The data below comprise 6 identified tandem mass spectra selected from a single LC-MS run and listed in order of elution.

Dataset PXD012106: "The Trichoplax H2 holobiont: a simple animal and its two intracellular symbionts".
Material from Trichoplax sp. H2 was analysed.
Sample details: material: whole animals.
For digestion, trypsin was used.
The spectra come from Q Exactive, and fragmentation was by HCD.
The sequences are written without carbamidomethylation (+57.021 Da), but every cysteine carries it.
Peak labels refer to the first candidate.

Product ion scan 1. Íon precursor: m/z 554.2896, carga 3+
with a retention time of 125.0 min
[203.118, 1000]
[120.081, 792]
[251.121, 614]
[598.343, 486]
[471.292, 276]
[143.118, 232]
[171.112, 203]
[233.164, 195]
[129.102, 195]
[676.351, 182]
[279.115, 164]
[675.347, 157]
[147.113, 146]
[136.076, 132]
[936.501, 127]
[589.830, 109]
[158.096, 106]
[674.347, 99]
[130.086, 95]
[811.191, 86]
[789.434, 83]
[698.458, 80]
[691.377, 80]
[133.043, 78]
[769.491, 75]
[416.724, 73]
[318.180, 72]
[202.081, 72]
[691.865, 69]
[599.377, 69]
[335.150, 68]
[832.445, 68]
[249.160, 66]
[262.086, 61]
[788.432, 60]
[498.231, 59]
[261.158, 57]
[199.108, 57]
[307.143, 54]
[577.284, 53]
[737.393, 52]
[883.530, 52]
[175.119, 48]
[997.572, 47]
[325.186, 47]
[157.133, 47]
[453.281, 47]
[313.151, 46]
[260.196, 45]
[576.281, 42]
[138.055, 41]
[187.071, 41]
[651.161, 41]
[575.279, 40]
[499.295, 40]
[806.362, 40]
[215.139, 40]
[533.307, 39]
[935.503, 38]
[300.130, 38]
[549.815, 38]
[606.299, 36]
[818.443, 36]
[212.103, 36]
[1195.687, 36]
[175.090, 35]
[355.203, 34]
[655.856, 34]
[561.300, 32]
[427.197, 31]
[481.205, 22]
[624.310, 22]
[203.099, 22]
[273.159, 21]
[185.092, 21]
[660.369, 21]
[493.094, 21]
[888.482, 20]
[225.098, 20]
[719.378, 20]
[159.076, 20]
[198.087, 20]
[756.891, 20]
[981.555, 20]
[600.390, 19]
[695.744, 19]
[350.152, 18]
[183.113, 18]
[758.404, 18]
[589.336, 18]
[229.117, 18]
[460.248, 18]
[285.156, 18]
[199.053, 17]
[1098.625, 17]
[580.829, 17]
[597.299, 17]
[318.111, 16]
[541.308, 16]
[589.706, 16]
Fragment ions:
y1	147.113
y2	260.196
y4	471.292
y5	599.377
y6	698.458
y7	769.491
y8	883.530
y9	997.572
y9^2	499.295
y10	1098.625
y10^2	549.815
y11	1195.687
y11^2	598.343
y12^2	655.856
y13^2	691.377
y14^2	756.891
b2	279.115
b3	350.152
y1-H2O	129.102
y1-NH3	130.086
y4-H2O	453.281
y10-NH3^2	541.308
y11-H2O^2	589.336
y11-NH3^2	589.830
a2	251.121
NAV internal	285.156
NNA internal	300.130
PTN internal	313.151
MAD internal	318.111
PNL internal	325.186
PTNNA internal	498.231
PTNNAV internal	597.299
imm F	120.081
Candidate peptides:
  FMADPTNNAVKPNLK at M+1 (99%)

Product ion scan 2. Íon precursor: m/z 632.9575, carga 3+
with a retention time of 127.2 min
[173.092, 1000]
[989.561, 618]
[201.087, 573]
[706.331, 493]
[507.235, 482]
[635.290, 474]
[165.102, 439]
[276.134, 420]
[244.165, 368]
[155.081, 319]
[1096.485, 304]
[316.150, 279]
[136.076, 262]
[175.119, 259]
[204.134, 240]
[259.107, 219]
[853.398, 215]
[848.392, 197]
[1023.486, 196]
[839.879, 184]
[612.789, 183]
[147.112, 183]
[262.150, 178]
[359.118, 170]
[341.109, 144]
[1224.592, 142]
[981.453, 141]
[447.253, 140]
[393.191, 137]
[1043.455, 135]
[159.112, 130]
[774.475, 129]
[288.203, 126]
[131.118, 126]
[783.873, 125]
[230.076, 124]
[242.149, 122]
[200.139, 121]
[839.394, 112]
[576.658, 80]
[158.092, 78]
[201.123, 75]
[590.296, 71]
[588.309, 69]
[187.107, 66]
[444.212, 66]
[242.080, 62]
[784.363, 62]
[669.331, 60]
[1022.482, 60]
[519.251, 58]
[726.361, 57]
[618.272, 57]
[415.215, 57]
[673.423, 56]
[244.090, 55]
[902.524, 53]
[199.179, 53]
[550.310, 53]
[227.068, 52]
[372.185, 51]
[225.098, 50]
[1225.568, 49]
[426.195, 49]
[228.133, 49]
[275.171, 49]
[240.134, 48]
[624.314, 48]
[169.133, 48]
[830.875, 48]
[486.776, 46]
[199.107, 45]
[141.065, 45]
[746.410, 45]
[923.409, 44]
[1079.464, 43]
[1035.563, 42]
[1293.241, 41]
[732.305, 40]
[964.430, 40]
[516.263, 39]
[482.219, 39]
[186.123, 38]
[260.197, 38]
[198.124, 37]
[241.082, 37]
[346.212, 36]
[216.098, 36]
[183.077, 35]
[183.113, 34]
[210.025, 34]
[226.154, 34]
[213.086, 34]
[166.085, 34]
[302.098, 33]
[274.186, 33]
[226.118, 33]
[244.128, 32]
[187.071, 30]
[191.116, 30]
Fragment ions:
y1	175.119
y2	262.150
y3	393.191
y4	507.235
y5	635.290
y6	706.331
y7	853.398
y8	981.453
y9	1096.485
y10	1224.592
y10^2	612.789
y11^2	669.331
y12^2	726.361
y13^2	783.873
y14^2	848.392
b2	201.087
b9	1043.455
y1-NH3	158.092
y5-NH3	618.272
y8-NH3	964.430
y8-H2O^2	482.219
y9-NH3	1079.464
y14-H2O^2	839.394
y14-NH3^2	839.879
b2-H2O	183.077
a2	173.092
NI-CO internal	200.139
NI internal	228.133
DN internal	230.076
KD internal	244.128
QF internal	276.134
EDN-H2O internal	341.109
EDN internal	359.118
KDQ internal	372.185
Candidate peptides:
  AEEDNIKDQFAQNMSR at M+1 (99%)

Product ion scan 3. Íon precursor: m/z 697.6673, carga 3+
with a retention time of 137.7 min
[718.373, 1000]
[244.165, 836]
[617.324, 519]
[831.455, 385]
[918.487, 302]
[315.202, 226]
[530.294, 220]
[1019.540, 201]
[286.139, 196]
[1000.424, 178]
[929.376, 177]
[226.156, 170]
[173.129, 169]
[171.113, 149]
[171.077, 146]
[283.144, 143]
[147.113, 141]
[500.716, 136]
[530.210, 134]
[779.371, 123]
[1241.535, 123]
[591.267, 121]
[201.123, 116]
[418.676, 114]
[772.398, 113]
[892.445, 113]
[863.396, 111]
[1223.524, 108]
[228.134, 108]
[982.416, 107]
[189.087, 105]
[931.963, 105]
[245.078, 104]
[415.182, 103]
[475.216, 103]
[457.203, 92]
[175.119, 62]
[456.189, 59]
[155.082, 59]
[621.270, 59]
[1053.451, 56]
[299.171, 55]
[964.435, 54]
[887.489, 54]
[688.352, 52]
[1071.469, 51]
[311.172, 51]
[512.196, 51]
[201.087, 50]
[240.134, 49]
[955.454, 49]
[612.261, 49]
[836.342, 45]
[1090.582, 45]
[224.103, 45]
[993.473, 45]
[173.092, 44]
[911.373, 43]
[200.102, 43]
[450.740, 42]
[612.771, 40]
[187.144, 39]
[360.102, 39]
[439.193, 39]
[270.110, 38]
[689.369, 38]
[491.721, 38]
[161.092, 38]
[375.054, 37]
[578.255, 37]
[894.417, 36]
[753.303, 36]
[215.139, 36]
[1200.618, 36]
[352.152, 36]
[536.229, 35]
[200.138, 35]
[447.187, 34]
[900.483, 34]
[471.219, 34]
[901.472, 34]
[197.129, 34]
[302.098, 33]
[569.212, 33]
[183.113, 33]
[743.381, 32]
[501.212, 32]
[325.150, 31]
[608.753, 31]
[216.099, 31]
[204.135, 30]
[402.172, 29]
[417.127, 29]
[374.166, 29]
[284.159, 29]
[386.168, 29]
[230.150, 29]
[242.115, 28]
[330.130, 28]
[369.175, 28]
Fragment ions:
y1	147.113
y2	244.165
y3	315.202
y5	530.294
y6	617.324
y7	718.373
y8	831.455
y9	918.487
y10	1019.540
y11	1090.582
b2	171.113
b3	286.139
b4	415.182
b5	530.210
b10	929.376
b11	1000.424
b12	1071.469
y2-H2O	226.156
y9-H2O	900.483
y9-NH3	901.472
y9-H2O^2	450.740
y13-H2O	1200.618
y16-H2O^2	743.381
y19-NH3^2	894.417
b5-H2O	512.196
b6-H2O	569.212
b8-H2O	753.303
b10-H2O	911.373
b11-H2O	982.416
b12-H2O	1053.451
b14-H2O	1241.535
GP internal	155.082
ST-CO internal	161.092
ST-H2O internal	171.077
AT internal	173.092
SL-CO internal	173.129
SL-H2O internal	183.113
LT-CO internal	187.144
ST internal	189.087
LT-H2O internal	197.129
QA internal	200.102
SL internal	201.123
LT internal	215.139
SQ internal	216.099
GPS-H2O internal	224.103
GPS internal	242.115
DE internal	245.078
DGP internal	270.110
GDE internal	302.098
DED internal	360.102
SSQA internal	374.166
GDED internal	417.127
Candidate peptides:
  LGDEDGPSTGAATSLTSSQAPK at M+1 (99%)

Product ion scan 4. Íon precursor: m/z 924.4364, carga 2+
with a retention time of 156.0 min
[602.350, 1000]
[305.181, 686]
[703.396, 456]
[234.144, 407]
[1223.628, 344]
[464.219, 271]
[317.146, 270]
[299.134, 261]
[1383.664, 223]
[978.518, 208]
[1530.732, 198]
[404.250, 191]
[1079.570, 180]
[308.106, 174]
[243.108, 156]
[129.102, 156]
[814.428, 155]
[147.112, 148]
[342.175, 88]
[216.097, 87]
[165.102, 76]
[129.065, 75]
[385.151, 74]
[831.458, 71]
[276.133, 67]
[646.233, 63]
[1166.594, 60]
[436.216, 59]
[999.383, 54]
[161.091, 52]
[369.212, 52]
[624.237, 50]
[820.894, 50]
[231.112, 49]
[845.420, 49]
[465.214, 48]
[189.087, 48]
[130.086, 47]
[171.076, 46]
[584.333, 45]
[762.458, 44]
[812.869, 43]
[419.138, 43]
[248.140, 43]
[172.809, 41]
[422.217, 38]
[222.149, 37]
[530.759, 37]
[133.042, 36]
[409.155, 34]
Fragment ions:
y1	147.112
y2	234.144
y3	305.181
y4	404.250
y6	602.350
y7	703.396
y8	831.458
y9	978.518
y10	1079.570
y11	1166.594
y12	1223.628
y13	1383.664
y14	1530.732
b2	189.087
b3	317.146
b4	464.219
b5	624.237
y1-H2O	129.102
y1-NH3	130.086
y6-H2O	584.333
y8-NH3	814.428
y15-H2O^2	820.894
b2-H2O	171.076
b3-H2O	299.134
b9-NH3	999.383
a2	161.091
a4	436.216
SQ internal	216.097
QF-CO internal	248.140
QF internal	276.133
FC internal	308.106
PTVA internal	369.212
imm C(cam)	133.042
Candidate peptides:
  TSQFCGSTFQTPTVASK at M+1 (99%)

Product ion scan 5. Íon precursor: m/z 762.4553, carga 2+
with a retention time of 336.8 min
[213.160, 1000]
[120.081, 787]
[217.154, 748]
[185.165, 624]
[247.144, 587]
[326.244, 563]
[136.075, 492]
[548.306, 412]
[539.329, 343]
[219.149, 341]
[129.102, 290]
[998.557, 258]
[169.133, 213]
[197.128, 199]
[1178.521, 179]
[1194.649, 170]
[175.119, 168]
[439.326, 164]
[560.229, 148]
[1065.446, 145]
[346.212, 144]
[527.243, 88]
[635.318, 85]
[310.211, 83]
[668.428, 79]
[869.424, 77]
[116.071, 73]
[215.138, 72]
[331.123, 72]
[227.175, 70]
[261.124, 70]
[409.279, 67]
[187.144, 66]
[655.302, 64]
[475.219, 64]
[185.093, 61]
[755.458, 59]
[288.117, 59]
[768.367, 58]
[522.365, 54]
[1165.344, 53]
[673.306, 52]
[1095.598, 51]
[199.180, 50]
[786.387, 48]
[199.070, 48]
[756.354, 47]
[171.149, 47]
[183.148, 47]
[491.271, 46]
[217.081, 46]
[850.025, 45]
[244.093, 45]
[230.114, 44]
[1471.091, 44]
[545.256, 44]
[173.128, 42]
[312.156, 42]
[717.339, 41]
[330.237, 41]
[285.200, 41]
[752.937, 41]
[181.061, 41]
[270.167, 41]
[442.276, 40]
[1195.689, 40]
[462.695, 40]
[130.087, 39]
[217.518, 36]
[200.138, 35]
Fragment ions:
y2	217.154
y3	330.237
b2	213.160
b3	326.244
b4	439.326
b6	668.428
b7	755.458
b9	998.557
b10	1095.598
b5-H2O	522.365
a2	185.165
PVI internal	310.211
DPV internal	312.156
SQD internal	331.123
PVIV internal	409.279
Candidate peptides:
  IVIITQSQDPVIVV (99%)

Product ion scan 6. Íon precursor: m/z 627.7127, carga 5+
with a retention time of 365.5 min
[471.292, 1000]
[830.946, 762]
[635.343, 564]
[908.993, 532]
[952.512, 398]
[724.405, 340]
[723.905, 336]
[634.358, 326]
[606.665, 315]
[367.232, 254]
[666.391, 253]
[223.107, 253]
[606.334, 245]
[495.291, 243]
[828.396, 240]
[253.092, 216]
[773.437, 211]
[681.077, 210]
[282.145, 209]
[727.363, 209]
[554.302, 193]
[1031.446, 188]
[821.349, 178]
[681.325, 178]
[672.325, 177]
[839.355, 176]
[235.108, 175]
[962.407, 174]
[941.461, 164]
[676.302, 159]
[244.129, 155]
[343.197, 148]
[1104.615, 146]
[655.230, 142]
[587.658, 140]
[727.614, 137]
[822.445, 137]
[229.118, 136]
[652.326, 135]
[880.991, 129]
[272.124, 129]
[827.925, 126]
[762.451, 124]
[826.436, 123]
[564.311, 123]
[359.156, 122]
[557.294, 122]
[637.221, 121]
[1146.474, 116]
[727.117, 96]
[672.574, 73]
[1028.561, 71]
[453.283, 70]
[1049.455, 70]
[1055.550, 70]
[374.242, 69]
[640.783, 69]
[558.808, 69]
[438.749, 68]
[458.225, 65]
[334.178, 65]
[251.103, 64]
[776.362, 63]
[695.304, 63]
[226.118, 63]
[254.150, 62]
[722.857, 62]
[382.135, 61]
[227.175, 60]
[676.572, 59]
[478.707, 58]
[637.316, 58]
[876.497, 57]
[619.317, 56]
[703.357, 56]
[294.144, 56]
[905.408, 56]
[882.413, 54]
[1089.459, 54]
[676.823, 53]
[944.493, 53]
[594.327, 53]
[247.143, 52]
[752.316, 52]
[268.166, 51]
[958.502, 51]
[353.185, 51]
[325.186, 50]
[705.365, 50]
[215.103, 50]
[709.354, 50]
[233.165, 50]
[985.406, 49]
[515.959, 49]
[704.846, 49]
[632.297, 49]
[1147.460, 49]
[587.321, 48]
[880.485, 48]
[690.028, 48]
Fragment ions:
y4	374.242
y5	471.292
y6	634.358
y7	762.451
y8	876.497
y8^2	438.749
y9^2	495.291
y10	1104.615
y12^2	666.391
y13^2	723.905
y14^2	773.437
y14^3	515.959
y15^2	830.946
y15^3	554.302
y16^2	880.485
y16^3	587.321
y17^2	908.993
y17^3	606.334
y18^2	952.512
y18^3	635.343
b2	229.118
y15-NH3^2	822.445
b3-H2O	282.145
b7-H2O	776.362
b8-H2O	905.408
b10-H2O	1049.455
VD internal	215.103
SY-CO internal	223.107
DK internal	244.129
SY internal	251.103
DH internal	253.092
PGL internal	268.166
GVD internal	272.124
PGLG internal	325.186
VDK internal	343.197
SGVD internal	359.156
DHE internal	382.135
DVDK internal	458.225
y16^3 iso1	587.658
y17^3 iso1	606.665
y13^2 iso1	724.405
y16^2 iso1	880.991
Candidate peptides:
  EVAIDHEEGSYSGVDVDKVDLNKYPGLGK at M+1 (99%)